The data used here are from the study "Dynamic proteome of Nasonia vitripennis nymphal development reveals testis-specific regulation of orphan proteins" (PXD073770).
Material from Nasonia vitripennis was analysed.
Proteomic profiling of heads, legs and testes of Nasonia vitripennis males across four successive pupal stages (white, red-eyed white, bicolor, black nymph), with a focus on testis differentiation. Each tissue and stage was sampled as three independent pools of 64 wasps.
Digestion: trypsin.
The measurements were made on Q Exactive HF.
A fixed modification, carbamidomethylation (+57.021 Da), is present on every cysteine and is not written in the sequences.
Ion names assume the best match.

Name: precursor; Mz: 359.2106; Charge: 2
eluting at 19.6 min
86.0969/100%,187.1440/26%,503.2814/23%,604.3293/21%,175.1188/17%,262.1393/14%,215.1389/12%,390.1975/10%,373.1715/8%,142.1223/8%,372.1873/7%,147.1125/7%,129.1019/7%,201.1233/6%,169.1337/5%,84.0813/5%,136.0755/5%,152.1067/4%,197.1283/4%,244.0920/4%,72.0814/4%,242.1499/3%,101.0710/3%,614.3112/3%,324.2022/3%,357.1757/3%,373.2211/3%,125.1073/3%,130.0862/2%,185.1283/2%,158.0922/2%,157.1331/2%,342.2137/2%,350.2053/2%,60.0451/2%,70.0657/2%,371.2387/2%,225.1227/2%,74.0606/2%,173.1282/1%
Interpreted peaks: imm T (74.0606); imm K-NH3 (84.0813); imm L/I (86.0969); y1-H2O (129.1019); y1-NH3 (130.0862); y1 (147.1125); int. AL-CO (157.1331); int. AL (185.1283); a2 (187.1440); b2-H2O (197.1283); b2 (215.1389); int. GAL (242.1499); y2 (262.1393); prec-H2O++ (350.2053); int. GALD (357.1757); y5 (503.2814); y6 (604.3293)
Ranked matches:
  LTGALDK	85%
  LTDAVAK	10%
Elemental formula: C31H56N8O11
Matched intensity: 69%
Bonds covered: 4 of 6
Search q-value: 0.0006
Residues the ladder does not order: G3-L5